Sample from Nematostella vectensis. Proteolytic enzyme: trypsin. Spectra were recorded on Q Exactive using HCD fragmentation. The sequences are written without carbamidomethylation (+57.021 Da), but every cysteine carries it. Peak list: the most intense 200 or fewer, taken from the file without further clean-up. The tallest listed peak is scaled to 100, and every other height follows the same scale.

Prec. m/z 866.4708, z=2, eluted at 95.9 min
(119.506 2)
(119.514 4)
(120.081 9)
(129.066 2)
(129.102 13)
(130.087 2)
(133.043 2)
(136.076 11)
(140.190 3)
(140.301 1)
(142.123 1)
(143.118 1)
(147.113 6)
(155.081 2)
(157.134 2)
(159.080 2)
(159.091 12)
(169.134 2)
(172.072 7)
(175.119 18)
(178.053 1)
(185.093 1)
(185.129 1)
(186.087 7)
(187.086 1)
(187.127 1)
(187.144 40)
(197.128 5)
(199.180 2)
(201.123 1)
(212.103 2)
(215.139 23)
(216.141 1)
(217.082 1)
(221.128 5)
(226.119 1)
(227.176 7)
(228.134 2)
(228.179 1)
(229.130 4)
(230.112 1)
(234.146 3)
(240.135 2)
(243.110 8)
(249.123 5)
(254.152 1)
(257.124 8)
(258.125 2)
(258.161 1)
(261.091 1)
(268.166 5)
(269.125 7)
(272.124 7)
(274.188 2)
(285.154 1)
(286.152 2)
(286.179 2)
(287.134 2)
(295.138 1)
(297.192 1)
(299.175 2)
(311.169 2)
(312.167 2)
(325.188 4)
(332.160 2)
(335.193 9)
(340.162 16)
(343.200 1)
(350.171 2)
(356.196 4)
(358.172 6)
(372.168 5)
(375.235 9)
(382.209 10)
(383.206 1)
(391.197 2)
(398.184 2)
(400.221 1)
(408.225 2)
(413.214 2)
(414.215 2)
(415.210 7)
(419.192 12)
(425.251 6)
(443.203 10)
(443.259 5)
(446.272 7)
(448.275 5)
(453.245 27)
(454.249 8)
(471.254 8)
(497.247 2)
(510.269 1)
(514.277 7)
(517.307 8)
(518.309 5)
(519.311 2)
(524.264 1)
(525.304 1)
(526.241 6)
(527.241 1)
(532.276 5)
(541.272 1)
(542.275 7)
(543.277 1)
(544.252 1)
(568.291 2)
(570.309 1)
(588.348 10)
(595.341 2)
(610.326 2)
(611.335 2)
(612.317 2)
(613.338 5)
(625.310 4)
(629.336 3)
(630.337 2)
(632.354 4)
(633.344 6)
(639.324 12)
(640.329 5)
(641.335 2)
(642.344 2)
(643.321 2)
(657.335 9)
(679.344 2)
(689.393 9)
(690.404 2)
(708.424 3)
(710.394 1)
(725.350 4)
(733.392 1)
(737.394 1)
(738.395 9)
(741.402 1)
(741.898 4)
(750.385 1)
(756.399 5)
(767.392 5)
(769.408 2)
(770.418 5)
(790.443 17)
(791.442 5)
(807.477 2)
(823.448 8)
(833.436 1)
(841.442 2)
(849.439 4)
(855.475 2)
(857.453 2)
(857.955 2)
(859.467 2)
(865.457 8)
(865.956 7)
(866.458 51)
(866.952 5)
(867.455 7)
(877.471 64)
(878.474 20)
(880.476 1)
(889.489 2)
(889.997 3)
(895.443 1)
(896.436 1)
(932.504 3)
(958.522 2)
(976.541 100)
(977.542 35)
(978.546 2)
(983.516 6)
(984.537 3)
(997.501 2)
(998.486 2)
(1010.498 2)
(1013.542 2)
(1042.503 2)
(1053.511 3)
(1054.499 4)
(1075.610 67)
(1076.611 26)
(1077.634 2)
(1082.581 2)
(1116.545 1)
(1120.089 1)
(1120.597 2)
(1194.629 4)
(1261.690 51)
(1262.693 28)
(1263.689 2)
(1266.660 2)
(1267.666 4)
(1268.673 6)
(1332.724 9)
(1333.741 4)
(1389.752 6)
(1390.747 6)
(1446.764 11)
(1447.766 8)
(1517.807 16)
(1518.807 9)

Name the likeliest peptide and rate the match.
#1 TIAGGAWVVSTTAAATVR, probability 99%

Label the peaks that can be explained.
- internal AG, 129.066
- internal IA-CO, 157.134
- imm W, 159.091
- y1, 175.119
- internal IA, 185.129
- internal AGG, 186.087
- a2, 187.144
- b2-H2O, 197.128
- internal TV, 201.123
- b2, 215.139
- b2 13C, 216.141
- internal AGGA, 257.124
- internal AW, 258.125
- internal WV-CO, 258.161
- b3-H2O, 268.166
- y2, 274.188
- internal WV, 286.152
- b3, 286.179
- b4-H2O, 325.188
- b4, 343.200
- internal GGAW, 372.168
- y3, 375.235
- b5-H2O, 382.209
- b5, 400.221
- internal GAWV, 414.215
- a6, 443.259
- y4, 446.272
- b6-H2O, 453.245
- b6-H2O 13C, 454.249
- b6, 471.254
- y5, 517.307
- y5 13C, 518.309
- y5 13C2, 519.311
- y6, 588.348
- a7, 629.336
- a7 13C, 630.337
- b7-H2O, 639.324
- b7-H2O 13C, 640.329
- b7-H2O 13C2, 641.335
- b7-H2O 13C3, 642.344
- b7, 657.335
- y7, 689.393
- b8-H2O, 738.395
- b8, 756.399
- y8, 790.443
- y8 13C, 791.442
- b9, 855.475
- y9-H2O, 859.467
- y9, 877.471
- y9 13C, 878.474
- y10-H2O, 958.522
- y10, 976.541
- y10 13C, 977.542
- y10 13C2, 978.546
- y11, 1075.610
- y11 13C, 1076.611
- y12, 1261.690
- y12 13C, 1262.693
- y12 13C2, 1263.689
- b14-H2O, 1268.673
- y13, 1332.724
- y14, 1389.752
- y14 13C, 1390.747
- y15, 1446.764
- y15 13C, 1447.766
- y16, 1517.807
- y16 13C, 1518.807